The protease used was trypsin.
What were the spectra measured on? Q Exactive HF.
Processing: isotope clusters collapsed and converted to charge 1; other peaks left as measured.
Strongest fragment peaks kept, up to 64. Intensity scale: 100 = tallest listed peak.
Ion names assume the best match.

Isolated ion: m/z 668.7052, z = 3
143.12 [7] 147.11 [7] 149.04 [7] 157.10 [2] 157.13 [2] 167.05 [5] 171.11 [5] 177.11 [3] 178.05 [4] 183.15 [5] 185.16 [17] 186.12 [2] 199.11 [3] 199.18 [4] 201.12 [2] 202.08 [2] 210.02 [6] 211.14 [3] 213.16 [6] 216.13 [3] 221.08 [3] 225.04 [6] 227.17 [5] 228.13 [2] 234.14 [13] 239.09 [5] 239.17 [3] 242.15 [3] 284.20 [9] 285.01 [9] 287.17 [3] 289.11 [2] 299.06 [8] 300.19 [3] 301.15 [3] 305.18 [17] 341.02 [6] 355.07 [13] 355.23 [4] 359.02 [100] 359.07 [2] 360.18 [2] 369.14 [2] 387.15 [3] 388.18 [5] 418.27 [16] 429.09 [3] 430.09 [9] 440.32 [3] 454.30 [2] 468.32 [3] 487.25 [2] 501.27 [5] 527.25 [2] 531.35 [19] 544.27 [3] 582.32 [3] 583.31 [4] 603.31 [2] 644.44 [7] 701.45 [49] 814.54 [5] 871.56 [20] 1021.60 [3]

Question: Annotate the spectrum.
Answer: 147.11 = y1, 234.14 = y2, 305.18 = y3, 418.27 = y4, 531.35 = y5, 644.44 = y6, 701.45 = y7, 814.54 = y8, 871.56 = y9, 213.16 = b2, 300.19 = b3, 501.27 = b5, 216.13 = y2-H2O, 287.17 = y3-H2O, 201.12 = y4-NH3++, 582.32 = b6-H2O, 583.31 = b6-NH3, 185.16 = a2, 143.12 = internal GL-CO, 157.10 = internal VG, 171.11 = internal GL, 199.18 = internal IL-CO, 202.08 = internal SN, 227.17 = internal IL, 228.13 = internal GLG, 284.20 = internal LGI, 289.11 = internal SSN, 301.15 = internal SNV, 387.15 = internal GVDD, 388.18 = internal VSSN

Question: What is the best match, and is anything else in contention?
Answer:
1. IVSSNVGVDDFGLGILLASK - high, 99%

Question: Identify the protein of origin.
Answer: Succinyl-CoA:3-ketoacid coenzyme A transferase 2A, mitochondrial (Oxct2a, Q9JJN4), residues 87 to 106 (not unique: other genes encoding it, 1).

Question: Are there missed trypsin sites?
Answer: Missed cleavages: none.

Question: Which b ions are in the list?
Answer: b2, b3 and b5.